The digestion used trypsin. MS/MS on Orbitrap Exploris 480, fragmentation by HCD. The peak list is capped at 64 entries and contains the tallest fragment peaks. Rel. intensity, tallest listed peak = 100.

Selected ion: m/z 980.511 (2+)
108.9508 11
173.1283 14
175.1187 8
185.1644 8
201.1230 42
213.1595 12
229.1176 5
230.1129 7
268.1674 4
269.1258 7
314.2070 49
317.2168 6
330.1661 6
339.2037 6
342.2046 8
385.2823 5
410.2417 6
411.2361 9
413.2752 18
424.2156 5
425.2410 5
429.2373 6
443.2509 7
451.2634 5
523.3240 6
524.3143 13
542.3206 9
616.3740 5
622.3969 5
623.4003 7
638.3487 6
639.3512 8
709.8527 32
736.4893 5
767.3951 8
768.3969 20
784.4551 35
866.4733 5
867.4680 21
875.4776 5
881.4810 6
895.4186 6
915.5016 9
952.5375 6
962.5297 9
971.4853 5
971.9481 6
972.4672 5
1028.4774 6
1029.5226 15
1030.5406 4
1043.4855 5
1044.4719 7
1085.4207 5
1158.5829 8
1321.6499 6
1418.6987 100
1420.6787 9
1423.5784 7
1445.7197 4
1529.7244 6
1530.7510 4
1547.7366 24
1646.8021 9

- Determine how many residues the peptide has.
  18 amino acid residues.

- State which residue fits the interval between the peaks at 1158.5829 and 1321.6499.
  Delta = 163.0670; match: tyrosine (Y) (residue mass 163.0633).

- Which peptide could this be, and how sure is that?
  * TVIVEPYENMPAAEVGLK (prob. 0.99)

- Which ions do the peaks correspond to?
  173.1283 (a2); 185.1644 (internal VI-CO); 201.1230 (b2); 213.1595 (internal VI); 229.1176 (internal VE); 314.2070 (b3); 317.2168 (y3); 342.2046 (internal IVE); 385.2823 (a4); 413.2752 (b4); 524.3143 (b5-H2O); 542.3206 (b5); 709.8527 (y13++); 784.4551 (y8); 915.5016 (y9); 1158.5829 (y11); 1321.6499 (y12); 1418.6987 (y13); 1529.7244 (y14-H2O); 1547.7366 (y14); 1646.8021 (y15)

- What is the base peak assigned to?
  The annotation at m/z 1418.6987 is y13, which stands for the last 13 residues (PYENMPAAEVGLK), charge 1+.